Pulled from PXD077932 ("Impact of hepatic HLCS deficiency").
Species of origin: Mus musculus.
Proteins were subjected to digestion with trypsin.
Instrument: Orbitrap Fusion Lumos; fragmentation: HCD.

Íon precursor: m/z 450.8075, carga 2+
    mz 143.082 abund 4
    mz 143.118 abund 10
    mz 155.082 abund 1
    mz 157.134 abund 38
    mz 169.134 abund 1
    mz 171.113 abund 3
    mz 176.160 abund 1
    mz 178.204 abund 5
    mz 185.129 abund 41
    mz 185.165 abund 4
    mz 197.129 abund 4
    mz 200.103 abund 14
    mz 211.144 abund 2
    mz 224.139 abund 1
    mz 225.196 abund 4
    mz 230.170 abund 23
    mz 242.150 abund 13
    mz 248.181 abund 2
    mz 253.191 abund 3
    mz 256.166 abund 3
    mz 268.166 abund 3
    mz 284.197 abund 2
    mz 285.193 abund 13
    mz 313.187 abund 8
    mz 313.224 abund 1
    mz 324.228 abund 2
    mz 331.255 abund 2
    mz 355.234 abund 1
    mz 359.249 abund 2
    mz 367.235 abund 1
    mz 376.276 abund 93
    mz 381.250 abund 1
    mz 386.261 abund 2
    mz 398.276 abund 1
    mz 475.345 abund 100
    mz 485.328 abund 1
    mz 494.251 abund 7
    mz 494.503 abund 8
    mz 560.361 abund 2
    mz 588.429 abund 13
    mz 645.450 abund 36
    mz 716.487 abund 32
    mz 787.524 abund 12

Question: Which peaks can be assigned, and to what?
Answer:
475.345 → y(2)
376.276 → y(1)
185.129 → b(2)
157.134 → a(2)
645.450 → y(4)
716.487 → y(5)
230.170 → tag ion
200.103 → int. AAG
588.429 → y(3)
242.150 → int. AGL
285.193 → a(4)
787.524 → y(6)
143.118 → int. GL-CO
313.187 → b(4)
143.082 → int. AA
171.113 → int. GL
256.166 → b(3)
359.249 → y(1)-NH3

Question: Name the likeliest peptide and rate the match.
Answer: IAAGLVK[+229.1629]
Posterior probability: 99%
Alternatives: none

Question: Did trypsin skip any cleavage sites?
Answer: None.

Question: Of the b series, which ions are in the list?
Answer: b2, b3 and b4.

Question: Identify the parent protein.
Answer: Aldo-keto reductase family 1, member C19 (Akr1c19, G3X9Y6), residues 69 to 75.